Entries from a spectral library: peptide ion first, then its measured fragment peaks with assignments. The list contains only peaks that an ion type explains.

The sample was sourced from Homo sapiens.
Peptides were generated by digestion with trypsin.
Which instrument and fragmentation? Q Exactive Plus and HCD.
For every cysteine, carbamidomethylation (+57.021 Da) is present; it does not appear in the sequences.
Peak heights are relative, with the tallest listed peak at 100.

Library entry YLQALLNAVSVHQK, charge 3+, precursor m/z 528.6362
101.071 / 13 imm Q
110.071 / 22 imm H
129.102 / 18 y1-H2O
130.086 / 8 y1-NH3
136.076 / 100 imm Y
147.113 / 11 y1
157.133 / 16 int AL-CO
172.108 / 6 int QA-CO
185.128 / 14 int AL
200.103 / 10 int QA
228.134 / 8 int LN
242.150 / 6 int LQ
249.159 / 51 a2
257.161 / 6 y2-H2O
258.144 / 9 y2-NH3
266.124 / 11 int HQ
275.171 / 9 y2
277.154 / 9 b2
313.187 / 17 int LQA
324.165 / 7 int SVH
405.213 / 5 b3
412.229 / 20 y3
511.300 / 6 y4
598.331 / 35 y5
697.398 / 17 y6
768.437 / 13 y7
882.477 / 17 y8
995.564 / 8 y9
Estimated confidence: 0.99

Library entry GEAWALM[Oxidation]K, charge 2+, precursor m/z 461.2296
102.055 / 24 imm E
129.102 / 85 y1-H2O
130.086 / 38 y1-NH3
147.113 / 62 y1
159.076 / 82 a2
159.092 / 47 imm W
187.071 / 100 b2
230.150 / 20 y2-CH4SO
294.148 / 47 y2
329.160 / 20 int AWA
343.233 / 15 y3-CH4SO
407.231 / 23 y3
414.272 / 39 y4-CH4SO
478.269 / 53 y4
600.349 / 24 y5-CH4SO
664.349 / 22 y5
671.387 / 35 y6-CH4SO
735.385 / 19 y6
Estimated confidence: 0.99

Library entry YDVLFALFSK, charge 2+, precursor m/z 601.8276
120.081 / 39 imm F
129.102 / 29 y1-H2O
130.086 / 10 y1-NH3
136.076 / 100 imm Y
147.113 / 19 y1
219.113 / 12 int FA
233.164 / 9 int LF-CO
234.145 / 18 y2
251.102 / 37 a2
261.159 / 10 int LF
279.097 / 85 b2
332.196 / 36 int LFA
378.165 / 21 b3
381.213 / 33 y3
431.266 / 7 int VLFA
479.264 / 10 int FALF
494.295 / 21 y4
565.339 / 17 y5
712.404 / 39 y6
825.482 / 22 y7
924.572 / 15 y8
Estimated confidence: 0.99

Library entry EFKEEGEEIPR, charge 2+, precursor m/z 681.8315
102.055 / 9 a1
120.081 / 13 imm F
175.119 / 20 y1
240.135 / 10 int KE-H2O
249.123 / 31 a2
255.145 / 17 y2-NH3
258.144 / 9 int KE
272.171 / 42 y2
276.173 / 11 int FK
385.255 / 19 y3
387.202 / 8 b3-H2O
514.299 / 18 y4
516.245 / 25 b4-H2O
534.255 / 10 b4
543.774 / 38 y9++
617.306 / 13 y10++
672.823 / 30 prec-H2O++
700.361 / 64 y6
811.391 / 11 y7-H2O
829.404 / 77 y7
940.436 / 17 y8-H2O
958.446 / 100 y8
1086.542 / 23 y9
Estimated confidence: 0.99